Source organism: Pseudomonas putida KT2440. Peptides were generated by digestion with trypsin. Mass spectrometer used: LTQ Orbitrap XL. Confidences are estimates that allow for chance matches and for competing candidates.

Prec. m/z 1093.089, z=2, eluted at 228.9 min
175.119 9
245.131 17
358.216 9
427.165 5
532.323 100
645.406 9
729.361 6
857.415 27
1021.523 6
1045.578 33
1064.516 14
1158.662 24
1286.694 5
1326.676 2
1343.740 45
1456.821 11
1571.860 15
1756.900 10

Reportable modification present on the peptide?
Modifications to report: none.

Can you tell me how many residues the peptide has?
Residues: 20.

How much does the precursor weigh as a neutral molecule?
2184.163 Da, the result of (m/z minus 1.00728) times 2.

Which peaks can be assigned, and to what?
175.119,y1
245.131,b2
358.216,b3
532.323,y4
645.406,y5
729.361,b7
1045.578,y9
1158.662,y10
1343.740,y12
1456.821,y13
1571.860,y14

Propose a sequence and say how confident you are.
LMLAGQDLGQISNAQIPFLR
How sure: 99%

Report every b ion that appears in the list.
b2, b3 and b7.

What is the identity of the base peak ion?
mz=532.323; ion=y4; description=the last 4 residues (PFLR), charge 1+

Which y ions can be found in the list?
y1, y4, y5, y9, y10, y12, y13 and y14.

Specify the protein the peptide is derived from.
Cell division ATP-binding protein FtsE (ftsE, Q88CS0), residues 61 to 80.